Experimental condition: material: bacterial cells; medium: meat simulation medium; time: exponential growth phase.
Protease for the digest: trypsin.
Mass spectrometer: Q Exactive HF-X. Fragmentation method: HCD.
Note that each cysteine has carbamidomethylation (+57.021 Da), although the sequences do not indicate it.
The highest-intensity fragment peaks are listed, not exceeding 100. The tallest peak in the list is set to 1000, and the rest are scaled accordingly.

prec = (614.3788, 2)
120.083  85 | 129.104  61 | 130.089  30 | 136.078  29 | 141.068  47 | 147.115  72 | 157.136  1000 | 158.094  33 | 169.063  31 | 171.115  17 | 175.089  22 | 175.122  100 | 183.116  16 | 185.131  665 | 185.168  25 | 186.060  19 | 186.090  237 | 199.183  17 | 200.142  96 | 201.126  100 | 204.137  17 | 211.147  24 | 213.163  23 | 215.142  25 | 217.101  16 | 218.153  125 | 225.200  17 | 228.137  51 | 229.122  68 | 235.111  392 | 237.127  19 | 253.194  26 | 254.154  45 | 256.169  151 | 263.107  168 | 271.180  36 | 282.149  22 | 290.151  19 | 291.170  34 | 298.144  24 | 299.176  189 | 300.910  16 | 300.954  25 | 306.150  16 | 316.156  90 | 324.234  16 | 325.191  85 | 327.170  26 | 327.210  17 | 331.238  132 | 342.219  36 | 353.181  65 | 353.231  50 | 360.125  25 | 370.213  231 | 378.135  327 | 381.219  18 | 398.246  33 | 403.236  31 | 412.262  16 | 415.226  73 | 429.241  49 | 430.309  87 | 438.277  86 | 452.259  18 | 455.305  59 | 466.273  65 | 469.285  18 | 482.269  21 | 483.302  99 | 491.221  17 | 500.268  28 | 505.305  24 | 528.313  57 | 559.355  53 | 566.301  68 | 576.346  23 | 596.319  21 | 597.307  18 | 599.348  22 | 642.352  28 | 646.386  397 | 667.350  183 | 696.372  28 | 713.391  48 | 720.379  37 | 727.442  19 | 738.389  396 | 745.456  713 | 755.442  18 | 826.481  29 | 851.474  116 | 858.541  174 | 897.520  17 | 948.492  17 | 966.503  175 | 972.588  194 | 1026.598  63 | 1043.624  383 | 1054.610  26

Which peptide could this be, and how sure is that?
AIANIVSEVIAK - 0.99

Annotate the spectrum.
147.115	y1
218.153	y2
331.238	y3
430.309	y4
559.355	y5
646.386	y6
745.456	y7
858.541	y8
972.588	y9
1043.624	y10
185.131	b2
256.169	b3
370.213	b4
483.302	b5
897.520	b9
129.104	y1-H2O
130.089	y1-NH3
200.142	y2-H2O
201.126	y2-NH3
727.442	y7-H2O
1026.598	y10-NH3
466.273	b5-NH3
157.136	a2
342.219	a4
455.305	a5
158.094	internal-AN-CO
185.168	internal-IV-CO
186.090	internal-AN
213.163	internal-IV
228.137	internal-NI
229.122	internal-EV
298.144	internal-VSE-H2O
299.176	internal-IAN
316.156	internal-VSE
327.210	internal-NIV
398.246	internal-ANIV
412.262	internal-IANI
415.226	internal-VSEV
429.241	internal-IVSE
Likely co-fragmented peptide: DFDIATYIDR/2 at m/z 614.80, with y1 175.122, b2 263.107, y2 290.151, b3 378.135, y3 403.236, b4 491.221, y4 566.301, y5 667.350, y6 738.389, y7 851.474, y8 966.503